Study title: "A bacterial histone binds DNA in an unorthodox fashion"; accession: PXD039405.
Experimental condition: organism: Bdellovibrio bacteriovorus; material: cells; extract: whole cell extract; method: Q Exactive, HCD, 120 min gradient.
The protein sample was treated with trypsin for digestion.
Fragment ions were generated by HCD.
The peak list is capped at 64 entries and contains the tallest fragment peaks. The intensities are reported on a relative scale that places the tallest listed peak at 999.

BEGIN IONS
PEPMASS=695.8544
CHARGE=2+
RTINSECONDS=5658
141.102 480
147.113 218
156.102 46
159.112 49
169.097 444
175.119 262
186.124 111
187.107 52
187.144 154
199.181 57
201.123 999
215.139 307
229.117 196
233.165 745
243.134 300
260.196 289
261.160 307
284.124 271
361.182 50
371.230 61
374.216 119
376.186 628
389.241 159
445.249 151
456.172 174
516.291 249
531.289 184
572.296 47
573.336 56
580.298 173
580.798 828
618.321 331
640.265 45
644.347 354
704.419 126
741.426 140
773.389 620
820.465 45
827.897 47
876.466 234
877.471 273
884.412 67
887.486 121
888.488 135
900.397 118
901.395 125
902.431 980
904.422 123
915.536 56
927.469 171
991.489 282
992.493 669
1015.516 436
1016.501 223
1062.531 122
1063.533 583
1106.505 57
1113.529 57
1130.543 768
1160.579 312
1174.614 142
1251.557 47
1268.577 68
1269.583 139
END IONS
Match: FLDIEEQAAQAR, probability 0.99
PTMs: none | Mass error: +3.9 ppm | Protein: Guanosine monophosphate reductase (B9G79_10140, A0A1Z3N8V4) | Location: 79-90 | Protein's organism: Bdellovibrio bacteriovorus | Order not fixed by the main ion series: F1-L2, Q10-A11
Annotated peaks:
* 902.431 = y8
* 1130.543 = y10
* 233.165 = a2
* 376.186 = b3
* 773.389 = y7
* 1015.516 = y9
* 644.347 = y6
* 261.160 = b2
* 175.119 = y1
* 516.291 = y5
* 445.249 = y4
* 374.216 = y3
Likely also present: DIPADGDTTIEIK, 2+, precursor 694.35. Ions: y1 147.113, b2 229.117, y2 260.196, y3 389.241, y6 704.419, y8 876.466, y9 991.489, y10 1062.531